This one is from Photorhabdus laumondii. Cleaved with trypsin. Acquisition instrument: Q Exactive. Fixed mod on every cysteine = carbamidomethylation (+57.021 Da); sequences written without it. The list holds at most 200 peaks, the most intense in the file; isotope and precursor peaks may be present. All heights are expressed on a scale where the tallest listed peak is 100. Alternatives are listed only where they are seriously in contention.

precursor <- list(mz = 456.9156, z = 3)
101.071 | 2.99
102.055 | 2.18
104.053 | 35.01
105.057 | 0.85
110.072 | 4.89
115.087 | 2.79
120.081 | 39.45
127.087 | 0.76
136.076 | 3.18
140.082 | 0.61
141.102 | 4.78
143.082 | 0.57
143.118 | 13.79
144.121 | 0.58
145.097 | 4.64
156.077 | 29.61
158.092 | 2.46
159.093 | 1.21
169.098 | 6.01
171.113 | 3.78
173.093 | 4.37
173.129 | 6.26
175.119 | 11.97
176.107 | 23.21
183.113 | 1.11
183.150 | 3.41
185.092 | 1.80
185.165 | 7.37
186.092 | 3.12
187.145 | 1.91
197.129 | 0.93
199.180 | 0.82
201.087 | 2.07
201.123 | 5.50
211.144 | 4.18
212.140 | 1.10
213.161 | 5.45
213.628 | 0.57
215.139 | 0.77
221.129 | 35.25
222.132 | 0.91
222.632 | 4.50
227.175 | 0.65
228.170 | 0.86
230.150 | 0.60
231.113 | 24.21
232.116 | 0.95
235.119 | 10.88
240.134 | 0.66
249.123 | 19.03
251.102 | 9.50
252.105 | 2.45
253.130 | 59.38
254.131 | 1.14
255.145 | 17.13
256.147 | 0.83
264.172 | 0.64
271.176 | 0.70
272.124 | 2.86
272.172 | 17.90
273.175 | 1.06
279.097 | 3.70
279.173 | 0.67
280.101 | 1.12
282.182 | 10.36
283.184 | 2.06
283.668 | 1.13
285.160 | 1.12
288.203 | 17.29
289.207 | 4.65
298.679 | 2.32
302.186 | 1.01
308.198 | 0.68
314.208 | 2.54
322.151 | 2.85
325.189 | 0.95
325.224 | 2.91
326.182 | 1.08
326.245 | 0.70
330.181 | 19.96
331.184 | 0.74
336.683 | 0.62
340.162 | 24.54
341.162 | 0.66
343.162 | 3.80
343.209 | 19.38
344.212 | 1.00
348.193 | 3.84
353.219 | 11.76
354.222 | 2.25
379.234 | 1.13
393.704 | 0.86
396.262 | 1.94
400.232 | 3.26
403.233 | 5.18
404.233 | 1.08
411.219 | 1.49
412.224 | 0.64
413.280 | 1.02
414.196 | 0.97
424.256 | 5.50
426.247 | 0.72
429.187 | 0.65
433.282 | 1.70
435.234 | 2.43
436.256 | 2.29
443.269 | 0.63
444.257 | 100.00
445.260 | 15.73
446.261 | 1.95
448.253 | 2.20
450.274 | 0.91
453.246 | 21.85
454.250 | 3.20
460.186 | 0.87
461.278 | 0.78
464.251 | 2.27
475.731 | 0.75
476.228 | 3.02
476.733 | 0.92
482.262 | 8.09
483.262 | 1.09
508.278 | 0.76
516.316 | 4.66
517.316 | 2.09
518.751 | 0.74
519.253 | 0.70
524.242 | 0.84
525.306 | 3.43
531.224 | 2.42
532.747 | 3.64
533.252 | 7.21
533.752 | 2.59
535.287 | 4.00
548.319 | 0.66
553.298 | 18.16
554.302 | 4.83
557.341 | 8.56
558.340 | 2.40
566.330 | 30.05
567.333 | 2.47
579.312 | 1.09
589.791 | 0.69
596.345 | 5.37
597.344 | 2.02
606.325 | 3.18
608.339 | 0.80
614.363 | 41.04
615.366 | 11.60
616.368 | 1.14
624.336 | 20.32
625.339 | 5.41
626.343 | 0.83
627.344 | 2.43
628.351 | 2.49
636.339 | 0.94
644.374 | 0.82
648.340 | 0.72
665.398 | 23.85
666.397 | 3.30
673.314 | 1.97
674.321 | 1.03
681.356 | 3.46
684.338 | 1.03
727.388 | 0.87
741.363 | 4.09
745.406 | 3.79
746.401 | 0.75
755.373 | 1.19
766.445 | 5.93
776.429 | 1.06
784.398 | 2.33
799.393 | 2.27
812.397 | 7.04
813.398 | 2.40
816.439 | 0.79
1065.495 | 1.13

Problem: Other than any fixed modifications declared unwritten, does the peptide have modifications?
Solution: No, none to report.

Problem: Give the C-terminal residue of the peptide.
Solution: R = arginine.

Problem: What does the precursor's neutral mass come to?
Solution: That works out to 1367.725 Da: (m/z − 1.00728) × 3.

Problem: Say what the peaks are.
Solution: 175.119 y(1), 272.172 y(2), 343.209 y(3), 444.257 y(4), 222.632 y(4)^2, 557.341 y(5), 279.173 y(5)^2, 614.363 y(6), 745.406 y(7), 816.439 y(8), 169.098 b(2), 282.182 b(3), 353.219 b(4), 424.256 b(5), 553.298 b(6), 624.336 b(7), 755.373 b(8), 812.397 b(9), 158.092 y(1)-NH3, 255.145 y(2)-NH3, 326.182 y(3)-NH3, 426.247 y(4)-H2O, 213.628 y(4)-H2O^2, 298.679 y(6)-H2O^2, 727.388 y(7)-H2O, 264.172 b(3)-H2O, 535.287 b(6)-H2O, 606.325 b(7)-H2O, 141.102 a(2), 325.224 a(4), 396.262 a(5), 525.306 a(6), 596.345 a(7), 784.398 a(9), 272.124 AAE internal, 343.162 AAEA internal, 482.262 PLAAE internal, 102.055 imm E, 104.053 imm M, 105.057 imm M+i, 256.147 y(2)-NH3+i, 273.175 y(2)+i, 283.184 b(3)+i, 344.212 y(3)+i, 354.222 b(4)+i, 445.260 y(4)+i, 446.261 y(4)+2i, 483.262 PLAAE internal+i, 554.302 b(6)+i, 558.340 y(5)+i, 597.344 a(7)+i, 615.366 y(6)+i, 616.368 y(6)+2i, 625.339 b(7)+i, 626.343 b(7)+2i, 746.401 y(7)+i, 813.398 b(9)+i

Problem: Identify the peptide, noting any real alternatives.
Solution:
1. APLAAEAMGITAPR (confidence 0.99)